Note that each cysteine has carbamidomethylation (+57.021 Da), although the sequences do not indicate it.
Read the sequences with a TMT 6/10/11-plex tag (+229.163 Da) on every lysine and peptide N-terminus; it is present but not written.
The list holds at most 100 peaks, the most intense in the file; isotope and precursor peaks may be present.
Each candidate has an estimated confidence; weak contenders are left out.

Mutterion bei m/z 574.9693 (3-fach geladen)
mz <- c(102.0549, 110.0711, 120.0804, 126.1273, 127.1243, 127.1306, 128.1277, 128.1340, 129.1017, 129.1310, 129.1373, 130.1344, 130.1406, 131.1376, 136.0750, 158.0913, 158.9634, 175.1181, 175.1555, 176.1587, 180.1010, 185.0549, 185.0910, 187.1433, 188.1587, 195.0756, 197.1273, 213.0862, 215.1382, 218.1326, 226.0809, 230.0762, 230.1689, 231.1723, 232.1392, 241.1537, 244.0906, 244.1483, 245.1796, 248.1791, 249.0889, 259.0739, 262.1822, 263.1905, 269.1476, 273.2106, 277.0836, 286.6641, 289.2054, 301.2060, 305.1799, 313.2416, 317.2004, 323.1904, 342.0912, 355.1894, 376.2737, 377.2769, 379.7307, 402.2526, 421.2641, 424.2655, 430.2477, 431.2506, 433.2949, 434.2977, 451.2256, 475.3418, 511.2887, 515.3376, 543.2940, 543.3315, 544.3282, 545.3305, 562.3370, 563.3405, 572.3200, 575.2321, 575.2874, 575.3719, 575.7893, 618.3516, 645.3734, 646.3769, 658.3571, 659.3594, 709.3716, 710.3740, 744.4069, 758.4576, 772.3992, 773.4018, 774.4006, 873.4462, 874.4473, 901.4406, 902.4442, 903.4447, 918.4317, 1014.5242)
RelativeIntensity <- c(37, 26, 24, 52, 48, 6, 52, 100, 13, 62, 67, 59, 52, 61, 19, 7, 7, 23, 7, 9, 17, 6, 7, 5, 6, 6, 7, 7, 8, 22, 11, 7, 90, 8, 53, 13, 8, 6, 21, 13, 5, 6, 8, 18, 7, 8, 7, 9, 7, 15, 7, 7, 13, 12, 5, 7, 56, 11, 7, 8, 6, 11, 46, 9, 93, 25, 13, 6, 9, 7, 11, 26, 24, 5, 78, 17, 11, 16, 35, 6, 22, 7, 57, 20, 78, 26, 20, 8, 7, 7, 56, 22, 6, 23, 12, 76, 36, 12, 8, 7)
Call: AELDNELM[+15.9949]EGK
Confidence: 99%
Formula: C67[13C]8H125N15[15N]2O26S; Backbone bonds with an ion: 10 of 10; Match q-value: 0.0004; Order not fixed by the main ion series: none
Annotated peaks:
ion	m/z
tag reporter	128.1340
y2	433.2949
intact tag	230.1689
y3	562.3370
b4	658.3571
b6	901.4406
tag reporter	129.1373
tag reporter	129.1310
tag reporter	131.1376
tag reporter	130.1344
y4-64	645.3734
y1	376.2737
b5	772.3992
tag reporter	126.1273
tag reporter	128.1277
tag reporter	130.1406
tag reporter	127.1243
b2	430.2477
imm. E	102.0549
b6 isotope	902.4442
b3	543.3315
b4 isotope	659.3594
y2 isotope	434.2977
y3-18	544.3282
a6	873.4462
b5 isotope	773.4018
y4	709.3716
y4-64 isotope	646.3769
y3 isotope	563.3405
b1	301.2060
y4-64^2+	323.1904
a6 isotope	874.4473
b6 2nd isotope	903.4447
y1 isotope	377.2769
NE-18 internal	226.0809
b2 isotope	431.2506
a2	402.2526
y4 isotope	710.3740
NE internal	244.0906
intact tag isotope	231.1723
a1	273.2106
y5-64	758.4576
a5	744.4069
M[+15.9949]E internal	277.0836
y4^2+	355.1894
b7	1014.5242
a3	515.3376
DN internal	230.0762
M[+15.9949]E-18 internal	259.0739
b5 2nd isotope	774.4006
tag reporter	127.1306
y3-18 isotope	545.3305
M[+15.9949]E-28 internal	249.0889

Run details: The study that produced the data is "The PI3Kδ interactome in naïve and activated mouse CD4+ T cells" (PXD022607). Derived from Mus musculus. Experimental condition: material: CD4+ T cell blasts; extract: streptavidin affinity purification; mixed: p110δ-AviTag vs control pull-down, unstimulated vs TCR-stimulated. Proteins were cut into peptides with trypsin. Mass spectrometer Q Exactive Plus, fragmentation HCD.